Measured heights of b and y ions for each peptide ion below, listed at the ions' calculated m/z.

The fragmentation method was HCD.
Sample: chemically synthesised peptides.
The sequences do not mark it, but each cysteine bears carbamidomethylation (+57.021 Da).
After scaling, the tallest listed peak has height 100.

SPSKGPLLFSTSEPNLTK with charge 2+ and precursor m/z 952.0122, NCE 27
147.1128 ... 4 = y1
185.0921 ... 24 = b2
248.1605 ... 25 = y2
272.1241 ... 12 = b3
361.2445 ... 9 = y3
400.2191 ... 81 = b4
457.2405 ... 51 = b5
572.3402 ... 100 = y5
667.3774 ... 24 = b7
701.3828 ... 4 = y6
780.4614 ... 61 = b8
788.4149 ... 21 = y7
816.4538 ... 52 = y15++
828.4356 ... 16 = b16++
859.9698 ... 72 = y16++
878.9594 ... 18 = b17++
889.4625 ... 13 = y8
908.4962 ... 18 = y17++
927.5298 ... 39 = b9
976.4946 ... 57 = y9
1014.5618 ... 4 = b10
1115.6095 ... 7 = b11
1123.5630 ... 73 = y10
1202.6416 ... 4 = b12
1236.6471 ... 25 = y11
1331.6842 ... 46 = b13
1446.7838 ... 33 = y13
1503.8053 ... 81 = y14
1655.8639 ... 3 = b16

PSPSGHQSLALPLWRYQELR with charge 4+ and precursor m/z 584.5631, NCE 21
185.0921 ... 23 = b2
282.1323 ... 1 = b6++
288.2030 ... 5 = y2
346.1616 ... 8 = b7++
389.6776 ... 4 = b8++
420.8998 ... 2 = y9+++
446.2196 ... 3 = b9++
481.7382 ... 4 = b10++
538.2802 ... 5 = b11++
563.2573 ... 4 = b6
591.6650 ... 3 = y14+++
630.8460 ... 12 = y9++
656.3585 ... 2 = y16+++
683.3498 ... 3 = b18+++
685.3692 ... 2 = y17+++
687.3881 ... 3 = y10++
717.7201 ... 100 = y18+++
722.9066 ... 8 = y11++
746.7308 ... 17 = y19+++
779.4487 ... 3 = y12++
822.9647 ... 9 = y13++
886.9940 ... 2 = y14++

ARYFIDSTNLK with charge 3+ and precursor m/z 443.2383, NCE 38
147.1128 ... 18 = y1
228.1455 ... 47 = b2
260.1969 ... 22 = y2
374.2398 ... 16 = y3
391.2088 ... 51 = b3
475.2875 ... 15 = y4
538.2772 ... 100 = b4
562.3195 ... 22 = y5
651.3613 ... 5 = b5
677.3464 ... 28 = y6
766.3882 ... 4 = b6
790.4305 ... 1 = y7

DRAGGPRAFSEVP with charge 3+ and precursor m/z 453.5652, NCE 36
116.0706 ... 100 = y1
215.1390 ... 3 = y2
272.1353 ... 5 = b2
355.6883 ... 5 = b7++
391.2068 ... 2 = b8++
457.2154 ... 2 = b5
464.7410 ... 3 = b9++
508.2570 ... 15 = b10++
508.7616 ... 4 = y10++
544.2802 ... 1 = y11++
572.7783 ... 84 = b11++
622.3126 ... 2 = b12++
1144.5494 ... 1 = b11

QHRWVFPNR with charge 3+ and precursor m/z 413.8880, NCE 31
175.1190 ... 26 = y1
193.6110 ... 10 = y3++
267.1452 ... 3 = y4++
289.1619 ... 8 = y2
304.6562 ... 1 = b4++
386.2146 ... 100 = y3
422.2259 ... 3 = b3
487.7696 ... 15 = y7++
533.2831 ... 47 = y4
556.2991 ... 20 = y8++
608.3052 ... 4 = b4
632.3515 ... 8 = y5
707.3736 ... 4 = b5
818.4308 ... 7 = y6

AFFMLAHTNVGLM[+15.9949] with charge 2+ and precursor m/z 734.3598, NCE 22
166.0532 ... 100 = y1
219.1128 ... 10 = b2
279.1373 ... 21 = y2
336.1588 ... 56 = y3
366.1812 ... 13 = b3
435.2272 ... 13 = y4
497.2217 ... 5 = b4
549.2701 ... 2 = y5
566.7841 ... 2 = b10++
595.2948 ... 9 = b11++
610.3058 ... 4 = b5
625.3070 ... 11 = y11++
650.3178 ... 2 = y6
651.8368 ... 5 = b12++
681.3429 ... 2 = b6
787.3767 ... 5 = y7
818.4018 ... 3 = b7
858.4138 ... 11 = y8
919.4495 ... 3 = b8
971.4979 ... 9 = y9
1033.4924 ... 9 = b9
1102.5383 ... 7 = y10
1132.5608 ... 44 = b10
1189.5823 ... 18 = b11
1249.6068 ... 5 = y11
1302.6664 ... 34 = b12

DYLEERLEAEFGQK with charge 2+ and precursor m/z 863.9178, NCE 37
147.1128 ... 63 = y1
275.1714 ... 12 = y2
279.0975 ... 60 = b2
332.1928 ... 55 = y3
392.1816 ... 15 = b3
461.2375 ... 1 = y8++
479.2613 ... 54 = y4
521.2242 ... 8 = b4
524.7509 ... 1 = b8++
539.2880 ... 5 = y9++
560.2695 ... 3 = b9++
603.8093 ... 11 = y10++
608.3038 ... 9 = y5
650.2668 ... 3 = b5
668.3306 ... 4 = y11++
679.3409 ... 16 = y6
724.8726 ... 5 = y12++
806.3679 ... 33 = b6
808.3835 ... 5 = y7
919.4520 ... 9 = b7
921.4677 ... 6 = y8
1048.4945 ... 46 = b8
1077.5687 ... 7 = y9
1119.5317 ... 28 = b9
1206.6113 ... 8 = y10
1248.5742 ... 100 = b10
1335.6539 ... 11 = y11
1395.6427 ... 16 = b11
1448.7380 ... 6 = y12
1452.6642 ... 29 = b12
1580.7228 ... 8 = b13

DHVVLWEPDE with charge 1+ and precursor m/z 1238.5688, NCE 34
253.0931 ... 57 = b2
263.0874 ... 3 = y2
352.1616 ... 100 = b3
360.1401 ... 19 = y3
451.2299 ... 79 = b4
489.1827 ... 2 = y4
564.3140 ... 48 = b5
750.3933 ... 17 = b6
879.4359 ... 20 = b7

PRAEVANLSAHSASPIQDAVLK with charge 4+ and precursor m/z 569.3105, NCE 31
147.1128 ... 14 = y1
260.1969 ... 10 = y2
312.6768 ... 3 = b6++
337.1976 ... 2 = y6++
359.2653 ... 2 = y3
369.6983 ... 5 = b7++
426.2403 ... 4 = b8++
430.3024 ... 7 = y4
435.5617 ... 2 = b13+++
442.2660 ... 7 = y8++
454.2408 ... 6 = b4
464.5724 ... 2 = b14+++
485.7820 ... 2 = y9++
496.9233 ... 2 = b15+++
545.3293 ... 17 = y5
553.3093 ... 9 = b5
573.8044 ... 5 = b11++
617.3204 ... 9 = b12++
624.3464 ... 10 = b6
633.3461 ... 4 = y12++
639.3256 ... 2 = b19+++
652.8389 ... 14 = b13++
673.3879 ... 53 = y6
696.3549 ... 100 = b14++
712.3806 ... 6 = y14++
738.3893 ... 13 = b7
744.8813 ... 4 = b15++
768.9227 ... 5 = y15++
786.4720 ... 4 = y7
801.4233 ... 10 = b16++
825.9441 ... 5 = y16++
861.4626 ... 2 = y17++
883.5247 ... 3 = y8
970.5568 ... 2 = y9
1009.5425 ... 3 = b10
1128.6259 ... 2 = y11

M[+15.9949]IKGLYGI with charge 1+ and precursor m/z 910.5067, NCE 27
261.1267 ... 46 = b2
352.1867 ... 8 = y3
389.2217 ... 27 = b3
446.2432 ... 26 = b4
559.3272 ... 97 = b5
650.3872 ... 82 = y6
722.3906 ... 100 = b6
779.4120 ... 18 = b7

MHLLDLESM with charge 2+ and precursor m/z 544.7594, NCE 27
150.0583 ... 77 = y1
237.0903 ... 100 = y2
269.1067 ... 12 = b2
382.1907 ... 19 = b3
426.7178 ... 4 = b7++
470.2339 ... 8 = b8++
495.2748 ... 8 = b4
610.3018 ... 28 = b5
723.3858 ... 39 = b6
852.4284 ... 79 = b7

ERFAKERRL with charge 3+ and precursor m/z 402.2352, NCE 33
222.6557 ... 48 = y3++
286.1510 ... 22 = b2
288.2030 ... 13 = y2
351.2245 ... 13 = y5++
386.7430 ... 26 = y6++
433.2194 ... 22 = b3
459.2512 ... 13 = b7++
460.2773 ... 100 = y7++
504.2565 ... 30 = b4
632.3515 ... 17 = b5
761.3940 ... 9 = b6

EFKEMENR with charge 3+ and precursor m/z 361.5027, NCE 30
175.1190 ... 47 = y1
289.1619 ... 100 = y2
403.6949 ... 9 = y6++
405.2133 ... 1 = b3
418.2045 ... 92 = y3
549.2449 ... 19 = y4
678.2875 ... 22 = y5